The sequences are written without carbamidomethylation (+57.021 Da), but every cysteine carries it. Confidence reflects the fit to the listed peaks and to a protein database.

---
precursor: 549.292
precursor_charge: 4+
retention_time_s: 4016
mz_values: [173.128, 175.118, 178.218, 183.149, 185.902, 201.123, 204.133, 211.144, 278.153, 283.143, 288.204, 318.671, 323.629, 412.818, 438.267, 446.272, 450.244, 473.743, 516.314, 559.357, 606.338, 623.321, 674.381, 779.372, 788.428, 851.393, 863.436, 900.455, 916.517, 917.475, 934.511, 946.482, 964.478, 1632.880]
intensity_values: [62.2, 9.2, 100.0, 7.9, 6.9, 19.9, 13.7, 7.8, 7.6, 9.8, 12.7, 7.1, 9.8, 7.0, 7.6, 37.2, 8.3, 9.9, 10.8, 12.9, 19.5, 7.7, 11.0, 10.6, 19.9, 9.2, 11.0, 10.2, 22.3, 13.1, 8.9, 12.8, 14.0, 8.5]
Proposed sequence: SIIQQHNLETLENDIK[GG]GK
Match confidence: good, 90%
Elemental formula: C93H156N28O33; Explained intensity: 42%; Source protein: Phosphatidylinositol 4-phosphate 3-kinase C2 domain-containing subunit alpha (PIK3C2A, O00443); Residues: 857-874; Neutral mass: 2193.139 Da; Stretches of unproven order: S1-I2, I3-L8, E9-L11, G17-K18
Fragment ions:
ion	m/z
a_2	173.128
y_3	446.272
b_8-18	916.517
b_2	201.123
y_6	788.428
y_2	204.133
y_7	917.475
y_4	559.357
y_5	674.381
y_7-17	900.455
b_8	934.511

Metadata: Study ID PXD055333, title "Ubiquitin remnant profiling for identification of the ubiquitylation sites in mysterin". The material is from Homo sapiens. Experimental condition: strain: HEK293T; material: cells; genotype: mysterin RING finger mutant (H4014N) overexpression; extract: K-ε-GG ubiquitin remnant peptide enrichment. The protein sample was treated with trypsin for digestion. The peptide ions were fragmented by HCD; the mass spectrometer was Orbitrap Fusion Lumos.